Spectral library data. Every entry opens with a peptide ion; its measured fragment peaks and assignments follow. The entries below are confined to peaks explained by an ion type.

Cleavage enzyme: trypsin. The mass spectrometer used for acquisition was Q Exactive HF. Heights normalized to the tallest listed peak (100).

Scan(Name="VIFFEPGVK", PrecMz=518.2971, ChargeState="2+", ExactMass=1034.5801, peaks={102.055: (2, "Imm-E"), 120.081: (37, "Imm-F"), 129.102: (10, "y1-H2O"), 130.086: (5, "y1-NH3"), 147.113: (8, "y1"), 155.081: (5, "internal PG"), 185.165: (100, "a2"), 213.159: (25, "b2"), 233.165: (6, "internal IF-CO"), 246.181: (2, "y2"), 254.149: (12, "internal PGV"), 261.159: (1, "internal IF"), 267.149: (10, "internal FF-CO"), 277.119: (2, "internal FE"), 295.143: (8, "internal FF"), 303.202: (6, "y3"), 382.243: (2, "y4-H2O"), 383.192: (2, "internal EPGV"), 400.255: (95, "y4"), 412.219: (2, "y7++"), 511.288: (12, "y5-H2O"), 529.298: (10, "y5"), 676.365: (19, "y6"), 805.419: (2, "y7-H2O"), 823.433: (56, "y7"), 936.517: (4, "y8")})
Reliability: confident, 99%